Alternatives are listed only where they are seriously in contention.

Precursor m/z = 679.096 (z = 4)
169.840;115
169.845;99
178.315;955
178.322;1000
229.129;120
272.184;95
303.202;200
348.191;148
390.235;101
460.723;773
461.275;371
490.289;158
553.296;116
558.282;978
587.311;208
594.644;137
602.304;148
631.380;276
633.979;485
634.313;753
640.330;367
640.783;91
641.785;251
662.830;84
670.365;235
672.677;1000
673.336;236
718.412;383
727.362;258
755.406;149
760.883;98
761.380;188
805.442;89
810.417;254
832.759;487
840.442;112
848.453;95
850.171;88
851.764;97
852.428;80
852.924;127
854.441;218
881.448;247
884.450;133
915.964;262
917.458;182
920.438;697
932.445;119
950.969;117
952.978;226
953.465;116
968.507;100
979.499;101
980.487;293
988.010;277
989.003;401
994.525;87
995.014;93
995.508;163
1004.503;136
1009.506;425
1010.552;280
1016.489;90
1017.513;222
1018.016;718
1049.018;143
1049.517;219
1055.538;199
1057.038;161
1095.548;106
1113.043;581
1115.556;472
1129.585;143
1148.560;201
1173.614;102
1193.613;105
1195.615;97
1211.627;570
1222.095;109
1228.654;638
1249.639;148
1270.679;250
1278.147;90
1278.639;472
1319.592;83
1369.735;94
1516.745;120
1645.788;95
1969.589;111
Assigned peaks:
mz,ion
272.184,z2
490.289,z4
602.304,c6
755.406,z7
760.883,c15^2
761.380,z14^2
810.417,c16^2
832.759,z23^3
851.764,z24^3
854.441,y16^2
884.450,z8
915.964,c18^2
980.487,c19^2
1049.018,c20^2
1049.517,c20^2 isotope
1057.038,z20^2
1095.548,z10
1113.043,c22^2
1129.585,y21-H2O^2
1148.560,c23^2
1193.613,c12
1195.615,z11+H
1222.095,c24^2
1278.639,c25^2
Assignment: GSGHVFNLGHGITPEVNPEHAGAFLR (0.99)
Mods: none | Formula: C121H181N37O35 | Residues whose order the peaks leave open: G1-S2, H4-F6, N7-H10, G11-I12, T13-E15, N17-P18, A21-G22
Further peaks fit a co-eluting peptide: ALYIGISSYSGVK/2 at m/z 679.37, with y3 303.202, b3 348.191, y4 390.235, b4 461.275, y5 553.296, b6 631.380, y6 640.330, b7 718.412, y7 727.362, b8 805.442, y8 840.442, b9 968.507, y10 1010.552, b10 1055.538, y11 1173.614, b12 1211.627

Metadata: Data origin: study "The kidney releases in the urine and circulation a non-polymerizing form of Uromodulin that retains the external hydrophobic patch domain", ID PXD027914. Immunoprecipitation with anti-THP+EHP antibody; urea denaturation, TCEP reduction, chloroacetamide alkylation, PNGase F deglycosylation, trypsin/LysC or chymotrypsin digestion, C18 cleanup; Orbitrap Fusion Lumos (CID or EThcD) or Exploris 480 with FAIMS. Recorded for this sample: organism: Homo sapiens; method: Orbitrap Fusion Lumos, trypsin digest, EThcD. Digestion enzyme: trypsin. The method of fragmentation was EThcD.